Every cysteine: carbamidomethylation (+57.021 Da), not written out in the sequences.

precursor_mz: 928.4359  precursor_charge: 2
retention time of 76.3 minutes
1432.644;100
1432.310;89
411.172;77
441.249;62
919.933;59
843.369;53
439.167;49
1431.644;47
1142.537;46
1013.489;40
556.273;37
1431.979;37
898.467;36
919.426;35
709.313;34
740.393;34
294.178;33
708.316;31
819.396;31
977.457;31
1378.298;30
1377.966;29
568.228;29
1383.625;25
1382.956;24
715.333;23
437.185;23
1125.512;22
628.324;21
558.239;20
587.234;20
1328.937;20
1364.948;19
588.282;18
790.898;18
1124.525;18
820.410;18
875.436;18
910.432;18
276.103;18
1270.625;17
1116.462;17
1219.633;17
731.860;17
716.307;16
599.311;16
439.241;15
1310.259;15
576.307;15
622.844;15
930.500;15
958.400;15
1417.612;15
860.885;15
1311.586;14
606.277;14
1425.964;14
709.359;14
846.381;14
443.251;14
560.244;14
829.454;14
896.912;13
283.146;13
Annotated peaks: {"294.178": "y2 +FK", "441.249": "y3 +F", "556.273": "y4 +D", "740.393": "y6 +LA", "898.467": "y8 +GT", "1013.489": "y9 +D", "1142.537": "y10 +E", "1270.625": "y11 +K", "709.359": "y12^2 +F", "790.898": "y13^2 +Y", "819.396": "y14^2 +G", "276.103": "b3 +AM(ox)G", "439.167": "b4 +Y", "843.369": "b7 +FKE", "958.400": "b8 +D", "1116.462": "b10 +GT", "708.316": "b13^2 +LAD", "1124.525": "y10-H2O", "1125.512": "y10-NH3", "568.228": "b5-H2O", "606.277": "b11-H2O^2", "846.381": "b15-H2O^2", "411.172": "a4", "919.426": "p-H2O^2", "919.933": "p-NH3^2"}
Peptide: AM(ox)GYFKEDGTLADFFK
Confidence: confident, 99%
Not ruled out: n/a
Calculated mass: 1854.8498 Da; Share of listed intensity explained: 47%; Residues the ladder does not order: A1-M2, G9-T10, L11-A12, F15-K16

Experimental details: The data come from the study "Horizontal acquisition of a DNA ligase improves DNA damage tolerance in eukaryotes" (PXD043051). Species sampled: Adineta vaga. Conditions of this sample: material: whole animal soluble protein extract. The protease here was trypsin. The instrument was timsTOF Pro.